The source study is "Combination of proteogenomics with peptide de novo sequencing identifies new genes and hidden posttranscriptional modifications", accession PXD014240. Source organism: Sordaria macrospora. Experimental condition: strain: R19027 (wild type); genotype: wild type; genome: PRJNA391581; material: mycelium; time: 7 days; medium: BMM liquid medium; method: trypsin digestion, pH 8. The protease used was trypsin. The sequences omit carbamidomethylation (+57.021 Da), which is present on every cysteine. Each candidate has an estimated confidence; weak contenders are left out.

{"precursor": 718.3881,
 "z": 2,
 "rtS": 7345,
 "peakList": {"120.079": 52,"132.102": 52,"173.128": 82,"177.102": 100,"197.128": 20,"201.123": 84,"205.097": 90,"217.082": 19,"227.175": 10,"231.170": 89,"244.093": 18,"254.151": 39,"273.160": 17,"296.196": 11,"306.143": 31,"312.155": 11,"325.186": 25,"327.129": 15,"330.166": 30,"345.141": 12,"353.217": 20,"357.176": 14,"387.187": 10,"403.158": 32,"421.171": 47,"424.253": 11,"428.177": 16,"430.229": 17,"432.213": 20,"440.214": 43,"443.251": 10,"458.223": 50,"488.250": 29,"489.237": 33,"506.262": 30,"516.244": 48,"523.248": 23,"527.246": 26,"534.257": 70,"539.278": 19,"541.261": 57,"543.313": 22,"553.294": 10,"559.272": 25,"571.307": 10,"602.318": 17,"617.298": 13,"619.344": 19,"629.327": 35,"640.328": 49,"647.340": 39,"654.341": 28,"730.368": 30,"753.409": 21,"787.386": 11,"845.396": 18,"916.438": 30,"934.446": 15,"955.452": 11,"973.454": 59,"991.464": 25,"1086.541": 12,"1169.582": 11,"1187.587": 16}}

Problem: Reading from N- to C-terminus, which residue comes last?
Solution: Leucine or isoleucine, symbol L/I.

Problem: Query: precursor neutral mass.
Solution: 1434.762 Da, which is the difference m/z − 1.00728 multiplied by 2.

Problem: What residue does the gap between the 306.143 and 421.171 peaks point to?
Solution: The spacing comes out at 115.028. That corresponds to aspartate (D), residue mass 115.027.

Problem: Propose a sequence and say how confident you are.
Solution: GFTDLLTDAGLTVL
Confidence: secure
Next best: none found

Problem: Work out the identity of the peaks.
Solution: y_1 (132.102), y_2 (231.170), b_2 (205.097), b_3 (306.143), b_4 (421.171), b_5 (534.257), b_6 (647.340), b_9 (934.446), b_10 (991.464), b_4-H2O (403.158), b_5-H2O (516.244), b_6-H2O (629.327), b_7-H2O (730.368), b_8-H2O (845.396), b_9-H2O (916.438), b_10-H2O (973.454), b_11-H2O (1086.541), b_12-H2O (1187.587), a_2 (177.102), a_5 (506.262), a_6 (619.344), int(TV-CO) (173.128), int(TV) (201.123), int(TD) (217.082), int(LL) (227.175), int(DAG) (244.093), int(TDL-H2O) (312.155), int(TDL) (330.166), int(TDAG) (345.141), int(DAGL) (357.176), int(TDLL) (443.251), Imm-F (120.079)

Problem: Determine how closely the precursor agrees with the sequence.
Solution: Taking 718.3876 as the calculated m/z, the error equals +0.7 ppm.

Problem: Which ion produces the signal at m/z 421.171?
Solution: The peak at m/z 421.171 is assigned to b_4, which represents the first 4 residues (GFTD), charge 1+.